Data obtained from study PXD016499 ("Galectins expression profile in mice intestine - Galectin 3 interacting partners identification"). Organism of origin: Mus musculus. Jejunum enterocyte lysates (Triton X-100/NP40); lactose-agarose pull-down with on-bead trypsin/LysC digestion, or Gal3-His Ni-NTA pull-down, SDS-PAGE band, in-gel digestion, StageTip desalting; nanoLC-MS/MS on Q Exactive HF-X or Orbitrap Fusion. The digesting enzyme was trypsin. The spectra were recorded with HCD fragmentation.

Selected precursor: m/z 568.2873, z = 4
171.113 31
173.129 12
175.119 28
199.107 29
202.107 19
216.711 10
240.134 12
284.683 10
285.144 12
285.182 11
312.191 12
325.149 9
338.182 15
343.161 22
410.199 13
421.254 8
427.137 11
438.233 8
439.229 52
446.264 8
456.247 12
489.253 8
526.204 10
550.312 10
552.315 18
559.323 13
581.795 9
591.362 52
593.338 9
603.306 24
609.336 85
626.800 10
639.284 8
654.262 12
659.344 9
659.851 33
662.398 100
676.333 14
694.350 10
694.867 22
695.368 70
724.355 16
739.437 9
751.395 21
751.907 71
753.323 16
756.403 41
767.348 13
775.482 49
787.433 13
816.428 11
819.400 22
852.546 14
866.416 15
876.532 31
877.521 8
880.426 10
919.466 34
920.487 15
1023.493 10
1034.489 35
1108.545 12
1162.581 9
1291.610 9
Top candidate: VC(cam)EHLNLLEKDYFGLTYR - secure
Modified residues: carbamidomethylation on C2; Formula: C103H156N26O30S; Matched intensity: 34%; Residues whose order the peaks leave open: C2-H4
Assignments:
- y(1), 175.12
- y(2), 338.18
- internal C(cam)EH, 427.14
- y(3), 439.23
- b(4), 526.20
- y(4), 552.32
- y(9)++, 581.80
- y(5), 609.34
- b(5), 639.28
- b(11)++, 676.33
- y(11)-NH3++, 694.35
- y(17)+++, 724.36
- b(6), 753.32
- y(6), 756.40
- y(13)++, 816.43
- b(7), 866.42
- y(7), 919.47
- y(8), 1034.49
- b(9), 1108.55
- y(9), 1162.58
- y(10), 1291.61
Likely also present: TGTTIAGLVFR/2 at m/z 568.33, with y(3) 421.25, y(5) 591.36, y(6) 662.40, y(7) 775.48, y(8) 876.53